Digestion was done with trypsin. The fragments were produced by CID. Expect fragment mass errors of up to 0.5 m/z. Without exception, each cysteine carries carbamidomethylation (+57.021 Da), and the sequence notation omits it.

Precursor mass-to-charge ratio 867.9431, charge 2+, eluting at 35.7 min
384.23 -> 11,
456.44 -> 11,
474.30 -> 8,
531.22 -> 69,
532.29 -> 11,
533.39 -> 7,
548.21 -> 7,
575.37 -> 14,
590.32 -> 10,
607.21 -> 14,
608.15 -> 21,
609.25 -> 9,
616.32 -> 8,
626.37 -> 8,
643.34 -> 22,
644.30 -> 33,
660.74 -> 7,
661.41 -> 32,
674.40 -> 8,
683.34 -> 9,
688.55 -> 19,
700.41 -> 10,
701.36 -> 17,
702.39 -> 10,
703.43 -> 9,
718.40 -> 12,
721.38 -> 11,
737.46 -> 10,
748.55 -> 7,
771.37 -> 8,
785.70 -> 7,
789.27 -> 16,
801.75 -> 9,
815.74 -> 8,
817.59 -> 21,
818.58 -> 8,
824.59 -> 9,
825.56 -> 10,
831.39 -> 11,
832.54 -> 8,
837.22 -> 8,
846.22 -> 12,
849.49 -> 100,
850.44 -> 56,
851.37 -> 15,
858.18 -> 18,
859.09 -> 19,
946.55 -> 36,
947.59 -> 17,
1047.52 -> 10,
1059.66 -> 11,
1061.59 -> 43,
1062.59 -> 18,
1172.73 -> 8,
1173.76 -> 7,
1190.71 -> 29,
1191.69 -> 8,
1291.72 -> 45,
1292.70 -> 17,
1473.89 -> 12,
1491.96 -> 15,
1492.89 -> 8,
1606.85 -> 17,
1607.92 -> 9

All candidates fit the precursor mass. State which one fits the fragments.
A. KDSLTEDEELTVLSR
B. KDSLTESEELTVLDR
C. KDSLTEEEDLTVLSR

A, namely KDSLTEDEELTVLSR. A count of matched b and y ions gives 17 for A, 8 for B and 14 for C.

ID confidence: 99%
Peak identities:
  474.30 y4
  575.37 y5
  688.55 y6
  817.59 y7
  946.55 y8
  1061.59 y9
  531.22 y9²⁺
  1190.71 y10
  1291.72 y11
  1491.96 y13
  1606.85 y14
  674.40 b6
  1047.52 b9
  1473.89 b13
  456.44 y4-H2O
  1172.73 y10-H2O
  771.37 b7-H2O
  737.46 b13²⁺ or y13-H2O²⁺
  859.09 parent-H2O²⁺
  818.58 y7 isotope
  947.59 y8 isotope
  1062.59 y9 isotope
  1191.69 y10 isotope
  1292.70 y11 isotope
  1492.89 y13 isotope
  1607.92 y14 isotope